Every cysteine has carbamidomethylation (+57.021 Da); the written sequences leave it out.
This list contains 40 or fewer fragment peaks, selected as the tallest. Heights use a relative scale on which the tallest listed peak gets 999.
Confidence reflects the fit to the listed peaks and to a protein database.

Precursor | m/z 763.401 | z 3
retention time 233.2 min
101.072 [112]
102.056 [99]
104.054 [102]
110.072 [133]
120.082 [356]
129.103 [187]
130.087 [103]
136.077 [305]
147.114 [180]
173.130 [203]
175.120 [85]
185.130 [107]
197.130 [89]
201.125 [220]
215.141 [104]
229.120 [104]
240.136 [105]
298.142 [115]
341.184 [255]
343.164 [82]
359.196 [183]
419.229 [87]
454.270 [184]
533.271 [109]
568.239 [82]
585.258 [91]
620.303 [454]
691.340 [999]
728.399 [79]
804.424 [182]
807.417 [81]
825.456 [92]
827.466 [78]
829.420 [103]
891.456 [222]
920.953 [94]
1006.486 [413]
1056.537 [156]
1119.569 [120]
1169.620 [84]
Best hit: GSLTIQQVNDLLDSIASNNSAK
Match confidence: firm
Modifications: none
Elemental formula: C95H162N28O37
Monoisotopic mass: 2287.1656 Da
Bonds covered: 13 of 21
Taxon: Homo sapiens
Neutral mass: 2287.181 Da
Annotated peaks: 147.114 -> y1; 419.229 -> y4; 533.271 -> y5; 620.303 -> y6; 691.340 -> y7; 804.424 -> y8; 891.456 -> y9; 1006.486 -> y10; 1119.569 -> y11; 359.196 -> b4; 728.399 -> b7; 827.466 -> b8; 1056.537 -> b10; 1169.620 -> b11; 129.103 -> y1-H2O; 130.087 -> y1-NH3; 201.125 -> y2-NH3; 240.136 -> b3-H2O; 341.184 -> b4-H2O; 454.270 -> b5-H2O; 185.130 -> int IA; 197.130 -> int LT-H2O; 215.141 -> int LT; 229.120 -> int DL; 343.164 -> int NDL; 101.072 -> imm. Q

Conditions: Source species: Homo sapiens. Peptides were generated by digestion with trypsin. Fragment ions were generated by HCD.